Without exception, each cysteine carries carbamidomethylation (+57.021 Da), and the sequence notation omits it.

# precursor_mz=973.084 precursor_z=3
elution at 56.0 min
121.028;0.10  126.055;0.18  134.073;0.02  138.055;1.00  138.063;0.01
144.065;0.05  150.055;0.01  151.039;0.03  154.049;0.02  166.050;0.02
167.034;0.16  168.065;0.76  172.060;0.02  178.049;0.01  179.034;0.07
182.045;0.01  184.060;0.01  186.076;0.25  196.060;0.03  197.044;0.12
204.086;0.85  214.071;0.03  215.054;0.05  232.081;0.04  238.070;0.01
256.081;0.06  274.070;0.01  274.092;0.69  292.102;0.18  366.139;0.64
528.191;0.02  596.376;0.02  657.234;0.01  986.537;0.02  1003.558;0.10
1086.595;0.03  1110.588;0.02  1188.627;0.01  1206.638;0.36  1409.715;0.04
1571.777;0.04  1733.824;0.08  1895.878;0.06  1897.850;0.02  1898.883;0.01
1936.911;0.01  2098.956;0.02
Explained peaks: nothing assigned
Candidate: none found
Neutral mass: 2916.230 Da

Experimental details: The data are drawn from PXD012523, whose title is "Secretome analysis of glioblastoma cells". The biological source of the sample is Homo sapiens. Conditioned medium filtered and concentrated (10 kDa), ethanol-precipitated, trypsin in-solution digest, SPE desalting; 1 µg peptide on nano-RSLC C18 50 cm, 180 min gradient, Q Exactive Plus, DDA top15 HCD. Experimental condition: strain: LN308 glioblastoma cell line; material: conditioned medium (secretome); medium: serum-free DMEM; extract: ethanol-precipitated proteins, tryptic digest. Enzyme used for proteolysis: trypsin. Fragmentation method: HCD.